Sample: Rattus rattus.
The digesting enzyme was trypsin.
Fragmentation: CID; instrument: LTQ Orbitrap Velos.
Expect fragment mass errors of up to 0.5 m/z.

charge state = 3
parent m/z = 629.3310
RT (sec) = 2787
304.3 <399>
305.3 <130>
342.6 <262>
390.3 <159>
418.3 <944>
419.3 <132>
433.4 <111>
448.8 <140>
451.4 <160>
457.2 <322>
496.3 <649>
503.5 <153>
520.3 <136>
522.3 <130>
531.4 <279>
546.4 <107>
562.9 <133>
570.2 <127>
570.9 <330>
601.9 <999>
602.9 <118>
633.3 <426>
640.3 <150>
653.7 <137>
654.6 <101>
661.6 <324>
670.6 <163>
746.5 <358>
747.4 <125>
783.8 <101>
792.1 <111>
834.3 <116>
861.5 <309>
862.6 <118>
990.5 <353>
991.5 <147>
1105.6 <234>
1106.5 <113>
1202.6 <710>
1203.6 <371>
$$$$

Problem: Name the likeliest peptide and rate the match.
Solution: [iTRAQ8plex]-LIH[Oxidation]PDEDISLEER
Certainty: 90%
Other possibilities: none in contention

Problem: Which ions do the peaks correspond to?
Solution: 304.3 y2, 433.4 y3, 546.4 y4, 633.3 y5, 746.5 y6, 861.5 y7, 990.5 y8, 1105.6 y9, 1202.6 y10, 601.9 y10^2, 418.3 b1, 531.4 b2, 448.8 b5^2, 570.9 b7^2, 792.1 b11^2, 390.3 a1, 503.5 a2, 419.3 b1 iso1, 747.4 y6 iso1, 862.6 y7 iso1, 991.5 y8 iso1, 1106.5 y9 iso1, 1203.6 y10 iso1

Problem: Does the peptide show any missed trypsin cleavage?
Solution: No missed cleavages.